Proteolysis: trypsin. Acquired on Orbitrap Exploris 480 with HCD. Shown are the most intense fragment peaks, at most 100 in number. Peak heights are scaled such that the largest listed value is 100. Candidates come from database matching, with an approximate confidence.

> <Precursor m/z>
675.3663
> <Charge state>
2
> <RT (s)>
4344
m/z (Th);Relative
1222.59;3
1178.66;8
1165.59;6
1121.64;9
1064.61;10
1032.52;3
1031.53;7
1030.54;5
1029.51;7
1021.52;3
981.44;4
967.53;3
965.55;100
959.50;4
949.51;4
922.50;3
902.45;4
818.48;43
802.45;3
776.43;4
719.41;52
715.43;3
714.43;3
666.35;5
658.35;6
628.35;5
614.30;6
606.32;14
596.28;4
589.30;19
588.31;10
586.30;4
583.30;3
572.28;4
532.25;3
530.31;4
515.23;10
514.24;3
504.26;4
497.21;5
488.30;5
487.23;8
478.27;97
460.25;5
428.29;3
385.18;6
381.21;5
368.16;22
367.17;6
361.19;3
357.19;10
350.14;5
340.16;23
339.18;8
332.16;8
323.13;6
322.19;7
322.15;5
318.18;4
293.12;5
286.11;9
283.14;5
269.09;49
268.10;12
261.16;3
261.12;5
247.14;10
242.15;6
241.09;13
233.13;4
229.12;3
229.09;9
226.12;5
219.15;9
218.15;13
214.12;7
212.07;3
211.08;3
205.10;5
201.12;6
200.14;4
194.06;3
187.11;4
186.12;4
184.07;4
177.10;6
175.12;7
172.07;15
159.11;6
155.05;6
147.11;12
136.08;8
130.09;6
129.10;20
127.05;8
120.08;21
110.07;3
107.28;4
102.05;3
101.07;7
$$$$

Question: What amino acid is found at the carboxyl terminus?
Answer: Lysine, symbol K.

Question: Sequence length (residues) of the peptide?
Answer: 13 residues in total.

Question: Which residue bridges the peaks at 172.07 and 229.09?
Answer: Difference 57.02, in line with glycine (G) (residue mass 57.02).

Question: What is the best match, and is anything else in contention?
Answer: GNGGVFVLQPYAK [high]

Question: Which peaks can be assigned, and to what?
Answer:
m/z 147.11: y1+
m/z 218.15: y2+
m/z 381.21: y3+
m/z 478.27: y4+
m/z 606.32: y5+
m/z 719.41: y6+
m/z 818.48: y7+
m/z 965.55: y8+
m/z 1064.61: y9+
m/z 1121.64: y10+
m/z 1178.66: y11+
m/z 172.07: b2+
m/z 229.09: b3+
m/z 286.11: b4+
m/z 385.18: b5+
m/z 532.25: b6+
m/z 129.10: y1-H2O+
m/z 130.09: y1-NH3+
m/z 200.14: y2-H2O+
m/z 201.12: y2-NH3+
m/z 460.25: y4-H2O+
m/z 589.30: y5-NH3+
m/z 155.05: b2-NH3+
m/z 211.08: b3-H2O+
m/z 212.07: b3-NH3+
m/z 268.10: b4-H2O+
m/z 269.09: b4-NH3+
m/z 367.17: b5-H2O+
m/z 368.16: b5-NH3+
m/z 515.23: b6-NH3+
m/z 614.30: b7-NH3+
m/z 357.19: a5+
m/z 504.26: a6+
m/z 666.35: parent-H2O++
m/z 214.12: internal GGV
m/z 219.15: internal VF-CO
m/z 226.12: internal QP
m/z 233.13: internal PY-CO
m/z 242.15: internal LQ
m/z 247.14: internal VF
m/z 261.12: internal PY
m/z 332.16: internal PYA
m/z 361.19: internal GGVF
m/z 101.07: imm Q
m/z 120.08: imm F
m/z 136.08: imm Y

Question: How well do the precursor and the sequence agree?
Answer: Expected m/z 675.3642; deviation +3.0 ppm.

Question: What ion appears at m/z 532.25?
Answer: m/z 532.25 = b6+; the first 6 residues (GNGGVF), charge 1+.